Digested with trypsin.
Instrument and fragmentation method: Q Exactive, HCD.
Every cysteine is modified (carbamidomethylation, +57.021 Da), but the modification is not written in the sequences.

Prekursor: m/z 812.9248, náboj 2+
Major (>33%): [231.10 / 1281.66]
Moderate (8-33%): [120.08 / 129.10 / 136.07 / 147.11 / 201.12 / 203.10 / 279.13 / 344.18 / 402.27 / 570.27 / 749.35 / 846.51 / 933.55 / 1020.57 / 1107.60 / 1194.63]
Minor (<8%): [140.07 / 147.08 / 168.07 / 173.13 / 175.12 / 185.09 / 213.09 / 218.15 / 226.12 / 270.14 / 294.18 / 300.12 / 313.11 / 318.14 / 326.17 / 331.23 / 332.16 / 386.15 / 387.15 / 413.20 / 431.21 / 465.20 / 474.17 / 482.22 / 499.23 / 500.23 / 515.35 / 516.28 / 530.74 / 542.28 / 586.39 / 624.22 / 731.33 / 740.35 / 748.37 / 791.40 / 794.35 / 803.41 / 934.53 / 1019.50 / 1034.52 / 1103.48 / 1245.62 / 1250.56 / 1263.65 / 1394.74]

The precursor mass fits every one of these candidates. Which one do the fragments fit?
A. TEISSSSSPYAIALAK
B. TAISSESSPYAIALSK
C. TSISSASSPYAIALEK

Which one? A, TEISSSSSPYAIALAK. Matched b and y ions per candidate: 15 for A, 1 for B and 1 for C.

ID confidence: 0.99
Labelled peaks:
b2	231.10
y13	1281.66
y8	846.51
a2	203.10
y12	1194.63
y10	1020.57
y4	402.27
y11	1107.60
b3	344.18
y2-NH3	201.12
y1-H2O	129.10
y1	147.11
Imm-Y	136.07
y14	1394.74
y5	515.35
y2	218.15
y3	331.23
b4-H2O	413.20
y6	586.39
b4	431.21
internal-PYAIA	516.28
internal-SP	185.09
b3-H2O	326.17
b2-H2O	213.09
b5-H2O	500.23
internal-PYA	332.16
y13-H2O	1263.65